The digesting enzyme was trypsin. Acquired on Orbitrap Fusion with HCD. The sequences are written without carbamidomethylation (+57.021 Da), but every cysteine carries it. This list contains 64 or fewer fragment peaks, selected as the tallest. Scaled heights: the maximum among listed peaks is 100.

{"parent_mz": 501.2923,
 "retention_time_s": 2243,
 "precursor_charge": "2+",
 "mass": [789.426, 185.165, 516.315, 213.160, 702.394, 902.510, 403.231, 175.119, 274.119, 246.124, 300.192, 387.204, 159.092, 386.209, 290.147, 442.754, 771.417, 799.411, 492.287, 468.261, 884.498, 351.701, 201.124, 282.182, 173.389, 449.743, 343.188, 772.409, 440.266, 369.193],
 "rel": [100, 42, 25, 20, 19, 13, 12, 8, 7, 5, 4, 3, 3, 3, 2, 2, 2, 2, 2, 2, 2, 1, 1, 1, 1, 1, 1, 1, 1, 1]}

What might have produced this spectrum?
{"VLSWIIDR": "99%"}

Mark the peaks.
159.092 [immonium W]; 175.119 [y1]; 185.165 [a2]; 201.124 [internal LS]; 213.160 [b2]; 246.124 [internal SW-CO]; 274.119 [internal SW]; 282.182 [b3-H2O]; 290.147 [y2]; 300.192 [b3]; 343.188 [y5-NH3²⁺]; 351.701 [y5²⁺]; 369.193 [internal LSW-H2O]; 387.204 [internal LSW]; 403.231 [y3]; 442.754 [y7-H2O²⁺]; 468.261 [b4-H2O]; 492.287 [parent-H2O²⁺]; 516.315 [y4]; 702.394 [y5]; 771.417 [y6-H2O]; 789.426 [y6]; 884.498 [y7-H2O]; 902.510 [y7]

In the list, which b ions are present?
b2 and b3.

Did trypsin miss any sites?
Zero missed sites.

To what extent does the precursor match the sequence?
Expected m/z 501.2926; deviation -0.5 ppm.